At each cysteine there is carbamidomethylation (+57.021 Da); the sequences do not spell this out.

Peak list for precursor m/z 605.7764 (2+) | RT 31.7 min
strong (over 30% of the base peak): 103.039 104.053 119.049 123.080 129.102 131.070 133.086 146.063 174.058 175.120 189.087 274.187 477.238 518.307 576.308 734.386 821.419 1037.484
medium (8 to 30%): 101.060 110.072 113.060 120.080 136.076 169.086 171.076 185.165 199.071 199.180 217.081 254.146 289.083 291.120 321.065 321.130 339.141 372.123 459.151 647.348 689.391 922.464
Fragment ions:
immonium M 104.053
a1 146.063
int(TS-H2O) 171.076
b1 174.058
y1 175.120
int(TS) 189.087
int(DT-H2O) 199.071
int(DT) 217.081
y2 274.187
b2 289.083
b3-H2O 372.123
b4-H2O 459.151
y4 518.307
y5 647.348
y6 734.386
y7 821.419
y8 922.464
y9 1037.484
Candidates, best first:
1. [+42.0106]-MDTSSEMLVR | 99%
Calculated mass: 1209.5370 Da; Share of listed intensity explained: 59%; Cleavages seen: 8 of 9; Source protein: Cilia- and flagella- associated protein 210 (CFAP210, Q0VFZ6); Location: 1-10; Measured neutral mass: 1209.538 Da; Order taken from the database: M7-L8

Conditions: Source species: Homo sapiens. Sample conditions: material: ejaculated spermatozoa. Digest: trypsin. Peptides were fragmented with HCD.